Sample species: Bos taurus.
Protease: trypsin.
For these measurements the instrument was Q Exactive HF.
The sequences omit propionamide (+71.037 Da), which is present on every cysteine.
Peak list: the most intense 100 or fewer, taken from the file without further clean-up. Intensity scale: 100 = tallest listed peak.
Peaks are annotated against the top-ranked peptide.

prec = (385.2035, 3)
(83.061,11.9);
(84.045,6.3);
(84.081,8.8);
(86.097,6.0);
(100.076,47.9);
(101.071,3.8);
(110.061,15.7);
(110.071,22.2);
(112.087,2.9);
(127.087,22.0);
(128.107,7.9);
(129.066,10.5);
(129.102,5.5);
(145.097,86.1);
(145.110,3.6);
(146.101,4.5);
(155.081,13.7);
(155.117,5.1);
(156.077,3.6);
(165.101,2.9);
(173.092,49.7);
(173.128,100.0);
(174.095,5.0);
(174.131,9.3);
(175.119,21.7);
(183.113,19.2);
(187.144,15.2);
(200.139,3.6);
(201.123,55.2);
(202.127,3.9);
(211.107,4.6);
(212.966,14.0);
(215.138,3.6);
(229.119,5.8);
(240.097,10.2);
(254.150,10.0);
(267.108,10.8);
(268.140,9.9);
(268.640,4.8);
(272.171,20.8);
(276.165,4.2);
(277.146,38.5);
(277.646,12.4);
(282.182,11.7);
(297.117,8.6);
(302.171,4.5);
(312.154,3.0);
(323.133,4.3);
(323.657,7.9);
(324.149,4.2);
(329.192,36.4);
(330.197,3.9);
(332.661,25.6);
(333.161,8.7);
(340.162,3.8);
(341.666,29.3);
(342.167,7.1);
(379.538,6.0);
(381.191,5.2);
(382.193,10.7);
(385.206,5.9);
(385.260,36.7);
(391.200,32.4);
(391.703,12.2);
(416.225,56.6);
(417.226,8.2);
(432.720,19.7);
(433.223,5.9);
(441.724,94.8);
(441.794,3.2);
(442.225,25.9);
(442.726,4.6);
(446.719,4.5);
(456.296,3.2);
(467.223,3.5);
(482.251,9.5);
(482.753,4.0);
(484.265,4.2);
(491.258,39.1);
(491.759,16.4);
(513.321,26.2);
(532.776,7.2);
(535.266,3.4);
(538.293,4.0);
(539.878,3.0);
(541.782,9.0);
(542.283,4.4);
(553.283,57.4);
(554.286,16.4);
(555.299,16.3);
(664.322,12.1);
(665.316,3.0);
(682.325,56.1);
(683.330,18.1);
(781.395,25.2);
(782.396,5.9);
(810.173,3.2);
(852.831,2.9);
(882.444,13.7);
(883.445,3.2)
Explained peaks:
- imm(E-H2O), 84.045
- imm(H), 110.071
- imm(R-NH3), 112.087
- a2, 145.097
- a2 isotope, 146.101
- b2-H2O, 155.081
- y3++, 165.101
- b2, 173.092
- TV-CO internal, 173.128
- b2 isotope, 174.095
- TV-CO internal isotope, 174.131
- y1, 175.119
- TV-H2O internal, 183.113
- TV internal, 201.123
- TV internal isotope, 202.127
- VE-H2O internal, 211.107
- VE internal, 229.119
- b3-H2O, 254.150
- EH internal, 267.108
- y5-H2O++, 268.140
- y5-H2O++ isotope, 268.640
- y5++, 277.146
- y5++ isotope, 277.646
- TVT internal, 302.171
- y3, 329.192
- y3 isotope, 330.197
- y6-H2O++, 332.661
- y6-H2O++ isotope, 333.161
- y6++, 341.666
- y6++ isotope, 342.167
- y7-H2O++, 382.193
- y7++, 391.200
- y7++ isotope, 391.703
- y4, 416.225
- y4 isotope, 417.226
- y8-H2O++, 432.720
- y8-H2O++ isotope, 433.223
- y8++, 441.724
- y8++ isotope, 442.225
- y8++ 2nd isotope, 442.726
- TVEH internal, 467.223
- y9-H2O++, 482.251
- y9-H2O++ isotope, 482.753
- y9++, 491.258
- y9++ isotope, 491.759
- y10-H2O++, 532.776
- y10++, 541.782
- y10++ isotope, 542.283
- y5, 553.283
- y5 isotope, 554.286
- y6-H2O, 664.322
- y6, 682.325
- y6 isotope, 683.330
- y7, 781.395
- y7 isotope, 782.396
- y8, 882.444
- y8 isotope, 883.445
Potential peptides:
- ATVTVEHSPGR 99%
PTMs: none
Formula: C48H80N16O17
Theoretical neutral mass: 1152.5887 Da
Share of listed intensity explained: 75%
Cleavages seen: 9 of 10
Protein's organism: Bos taurus
Order not shown by the fragments: P9-G10